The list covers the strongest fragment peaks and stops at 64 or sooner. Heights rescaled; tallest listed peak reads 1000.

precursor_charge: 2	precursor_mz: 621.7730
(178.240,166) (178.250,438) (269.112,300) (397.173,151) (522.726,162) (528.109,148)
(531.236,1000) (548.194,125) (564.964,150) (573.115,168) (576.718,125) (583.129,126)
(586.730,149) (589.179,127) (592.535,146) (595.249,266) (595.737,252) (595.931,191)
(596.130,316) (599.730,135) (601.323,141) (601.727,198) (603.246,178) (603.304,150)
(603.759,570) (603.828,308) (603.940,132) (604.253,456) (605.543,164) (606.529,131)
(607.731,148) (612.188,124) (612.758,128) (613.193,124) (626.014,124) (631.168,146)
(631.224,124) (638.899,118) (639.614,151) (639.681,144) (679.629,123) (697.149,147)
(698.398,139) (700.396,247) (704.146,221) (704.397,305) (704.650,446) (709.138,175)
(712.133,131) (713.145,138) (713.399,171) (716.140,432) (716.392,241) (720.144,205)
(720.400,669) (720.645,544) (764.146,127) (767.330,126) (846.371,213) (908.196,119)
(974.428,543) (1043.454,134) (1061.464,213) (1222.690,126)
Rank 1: QPSYGGQQQSY
How sure: very likely
PTMs: none
Formula: C53H75N15O20
Calculated monoisotopic mass: 1241.5313 Da
Backbone bonds with an ion: 4 of 10
Source protein: RNA-binding protein FUS (FUS, P35637)
Residues: 133-143
Species: Homo sapiens
Neutral mass: 1241.531 Da
Fragment ions: b9 (974.428), y2 (269.112), b8 (846.371), b10 (1061.464), y3 (397.173), b10-H2O (1043.454), y7 (767.330)

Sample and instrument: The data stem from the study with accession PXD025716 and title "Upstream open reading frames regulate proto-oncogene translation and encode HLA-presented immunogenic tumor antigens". Organism: Homo sapiens. Sample details: material: CD34-enriched hematopoietic progenitor cells from mobilized blood; clinical group: benign (no hematological malignancy); extract: HLA class I peptides (W6/32 immunoaffinity); method: nano-LC-MS/MS, Orbitrap Fusion Lumos, CID, positive. The peptides were not produced by a protease digestion step. The method of fragmentation was CID.